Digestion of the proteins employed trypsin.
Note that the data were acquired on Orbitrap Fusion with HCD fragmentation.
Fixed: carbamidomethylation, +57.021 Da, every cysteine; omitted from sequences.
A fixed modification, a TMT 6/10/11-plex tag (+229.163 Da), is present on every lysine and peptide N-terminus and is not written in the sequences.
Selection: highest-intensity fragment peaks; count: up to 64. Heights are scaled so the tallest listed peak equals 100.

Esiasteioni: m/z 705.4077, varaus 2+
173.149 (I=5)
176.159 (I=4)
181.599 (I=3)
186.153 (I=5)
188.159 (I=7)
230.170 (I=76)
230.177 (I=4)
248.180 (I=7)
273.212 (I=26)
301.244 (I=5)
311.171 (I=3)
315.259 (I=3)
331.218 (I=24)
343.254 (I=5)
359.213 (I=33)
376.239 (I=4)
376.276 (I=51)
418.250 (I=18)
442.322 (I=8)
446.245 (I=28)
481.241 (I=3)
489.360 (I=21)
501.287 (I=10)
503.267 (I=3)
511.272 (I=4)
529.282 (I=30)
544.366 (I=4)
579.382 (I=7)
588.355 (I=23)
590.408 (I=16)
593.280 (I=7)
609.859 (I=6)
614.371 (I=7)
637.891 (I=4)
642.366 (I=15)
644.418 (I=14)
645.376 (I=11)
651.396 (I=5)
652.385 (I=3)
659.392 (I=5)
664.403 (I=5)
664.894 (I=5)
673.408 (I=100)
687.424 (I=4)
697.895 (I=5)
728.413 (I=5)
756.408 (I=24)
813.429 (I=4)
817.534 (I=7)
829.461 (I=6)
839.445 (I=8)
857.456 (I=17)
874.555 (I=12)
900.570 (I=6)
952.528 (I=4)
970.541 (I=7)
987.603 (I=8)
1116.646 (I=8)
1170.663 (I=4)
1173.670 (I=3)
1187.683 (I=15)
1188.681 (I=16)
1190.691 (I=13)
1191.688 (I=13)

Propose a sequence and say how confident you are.
* ESM(+15.99)INTIK (99%)

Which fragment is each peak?
parent-CH4SO 2+ 673.408, tag ion 230.170, y1 376.276, b1 359.213, b3-CH4SO 529.282, b2 446.245, a1 331.218, b5-CH4SO 756.408, y2 489.360, a2 418.250, b6-CH4SO 857.456, y3 590.408, b4-CH4SO 642.366, y7-CH4SO 987.603, y5 817.534, b7-CH4SO 970.541, b3 593.280, y6-CH4SO 900.570, y4-NH3 687.424

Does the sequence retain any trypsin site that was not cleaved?
Missed sites: 0.

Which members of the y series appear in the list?
y1, y2, y3 and y5.

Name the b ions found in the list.
b1, b2 and b3.